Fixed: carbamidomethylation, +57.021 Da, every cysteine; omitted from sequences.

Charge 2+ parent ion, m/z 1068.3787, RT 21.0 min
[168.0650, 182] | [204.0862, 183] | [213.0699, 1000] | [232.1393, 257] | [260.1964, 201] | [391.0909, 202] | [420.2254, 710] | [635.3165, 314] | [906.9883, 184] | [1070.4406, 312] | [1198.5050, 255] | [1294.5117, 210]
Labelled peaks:
m/z 260.1964: y2
m/z 420.2254: y3
m/z 635.3165: y5
m/z 1070.4406: y8
m/z 1198.5050: y9
m/z 391.0909: b3
Likeliest peptide: CDDGSDQCQCM[Oxidation]QSQCIK [probable]
PTMs: oxidation on M11; Elemental formula: C77H126N26O35S5; Precursor error: -2.5 ppm; Bond coverage: 6 of 16; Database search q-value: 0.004; Species: Dreissena polymorpha; Order taken from the database: C1-D3, G4-C8, C10-Q12, S13-Q14, I16-K17

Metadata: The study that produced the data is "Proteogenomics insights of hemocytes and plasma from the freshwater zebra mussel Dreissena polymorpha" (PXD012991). Species sampled: Dreissena polymorpha. Cleavage enzyme: trypsin. MS/MS acquired on Q Exactive.